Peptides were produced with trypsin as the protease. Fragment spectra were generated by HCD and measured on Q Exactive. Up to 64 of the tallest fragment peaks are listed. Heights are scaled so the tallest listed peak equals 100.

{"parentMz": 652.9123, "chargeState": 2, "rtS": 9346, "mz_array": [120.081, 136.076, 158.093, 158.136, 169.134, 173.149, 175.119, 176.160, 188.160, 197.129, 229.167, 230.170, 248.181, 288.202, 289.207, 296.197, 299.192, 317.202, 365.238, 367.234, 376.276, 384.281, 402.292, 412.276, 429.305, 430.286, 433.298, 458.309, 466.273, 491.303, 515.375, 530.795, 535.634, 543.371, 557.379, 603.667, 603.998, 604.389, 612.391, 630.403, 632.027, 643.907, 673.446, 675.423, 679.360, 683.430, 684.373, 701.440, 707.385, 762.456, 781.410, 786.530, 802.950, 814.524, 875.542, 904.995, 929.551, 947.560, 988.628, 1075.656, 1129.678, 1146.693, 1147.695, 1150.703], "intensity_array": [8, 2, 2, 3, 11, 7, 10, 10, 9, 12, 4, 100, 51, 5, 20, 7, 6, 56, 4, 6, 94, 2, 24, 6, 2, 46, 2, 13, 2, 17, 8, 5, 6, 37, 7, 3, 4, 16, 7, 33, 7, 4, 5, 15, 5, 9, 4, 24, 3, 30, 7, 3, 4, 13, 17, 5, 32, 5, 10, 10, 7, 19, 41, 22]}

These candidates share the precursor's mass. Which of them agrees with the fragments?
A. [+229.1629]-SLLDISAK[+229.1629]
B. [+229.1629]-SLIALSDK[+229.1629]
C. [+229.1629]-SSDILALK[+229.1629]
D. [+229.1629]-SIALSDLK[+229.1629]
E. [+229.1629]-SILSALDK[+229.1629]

Choice E ([+229.1629]-SILSALDK[+229.1629]). Matching the b and y ions to the spectrum gives 8 for A, 10 for B, 4 for C, 8 for D and 14 for E.

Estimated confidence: confident
Annotated peaks:
ion	m/z
y1	376.276
y2	491.303
y3	604.389
y4	675.423
y5	762.456
y6	875.542
y7	988.628
b1	317.202
b2	430.286
b3	543.371
b4	630.403
b5	701.440
b6	814.524
b7	929.551
b2-18	412.276
b4-18	612.391
b5-18	683.430
a1	289.207
a2	402.292
a3	515.375
a5	673.446
a6	786.530
p-18^2	643.907
cleaved tag	230.170